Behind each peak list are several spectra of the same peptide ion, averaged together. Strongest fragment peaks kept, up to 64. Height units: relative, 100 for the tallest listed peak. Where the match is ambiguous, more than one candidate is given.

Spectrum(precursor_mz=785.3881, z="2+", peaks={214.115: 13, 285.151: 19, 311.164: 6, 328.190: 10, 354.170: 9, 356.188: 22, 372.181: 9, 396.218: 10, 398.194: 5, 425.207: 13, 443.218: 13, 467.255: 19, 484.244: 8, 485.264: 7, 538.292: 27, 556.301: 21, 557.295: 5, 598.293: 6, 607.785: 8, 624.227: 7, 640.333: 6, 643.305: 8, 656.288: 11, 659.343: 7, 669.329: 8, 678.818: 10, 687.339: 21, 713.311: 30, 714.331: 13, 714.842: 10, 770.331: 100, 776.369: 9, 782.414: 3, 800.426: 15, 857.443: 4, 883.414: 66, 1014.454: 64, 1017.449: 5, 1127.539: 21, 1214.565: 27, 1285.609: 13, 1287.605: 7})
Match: AAAAASLMLGGGDEAHK (99%)
Modified residues: none
Theoretical neutral mass: 1568.7617 Da
Bond coverage: 10 of 16
Order not shown by the fragments: G12-D13, E14-K17
Interpreted peaks:
484.244 y4
656.288 y6
713.311 y7
770.331 y8
883.414 y9
1014.454 y10
1127.539 y11
1214.565 y12
607.785 y12++
1285.609 y13
643.305 y13++
678.818 y14++
214.115 b3
285.151 b4
356.188 b5
443.218 b6
556.301 b7
687.339 b8
800.426 b9
857.443 b10
425.207 b6-H2O
538.292 b7-H2O
669.329 b8-H2O
782.414 b9-H2O
328.190 a5
659.343 a8
776.369 p-H2O++
557.295 b7 iso1

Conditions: This sample is of Zea mays origin. The fragments were produced by CID.